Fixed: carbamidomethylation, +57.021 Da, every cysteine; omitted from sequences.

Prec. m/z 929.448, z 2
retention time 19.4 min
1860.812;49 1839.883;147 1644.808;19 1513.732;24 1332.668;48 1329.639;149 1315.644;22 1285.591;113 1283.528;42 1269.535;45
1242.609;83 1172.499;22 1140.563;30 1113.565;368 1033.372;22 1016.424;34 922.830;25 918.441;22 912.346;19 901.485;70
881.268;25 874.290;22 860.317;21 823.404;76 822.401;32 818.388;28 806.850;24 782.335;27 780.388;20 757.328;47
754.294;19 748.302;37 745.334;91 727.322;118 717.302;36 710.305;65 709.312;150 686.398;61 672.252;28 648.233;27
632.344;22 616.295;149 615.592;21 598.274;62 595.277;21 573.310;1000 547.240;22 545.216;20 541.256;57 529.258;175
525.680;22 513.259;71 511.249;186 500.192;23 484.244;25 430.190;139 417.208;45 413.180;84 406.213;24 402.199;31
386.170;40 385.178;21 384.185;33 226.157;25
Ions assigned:
573.310: y5
1113.565: y10
511.249: b5-H2O
529.258: b5
1329.639: y12
616.295: b6
430.190: b4
727.322: b7-H2O
1285.591: b12
745.334: b7
1242.609: y11
901.485: y8
598.274: b6-H2O
686.398: y6
541.256: internal PDSQI
822.401: y15^2
402.199: a4
1172.499: b11
Putative peptide: DVNTVSEPDSQIPPGFR
Conf.: 0.99
Mods: none; Theoretical neutral mass: 1856.8905 Da; Bonds covered: 8 of 16; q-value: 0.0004

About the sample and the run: Protein cleavage by trypsin. Instrument of acquisition: timsTOF Pro.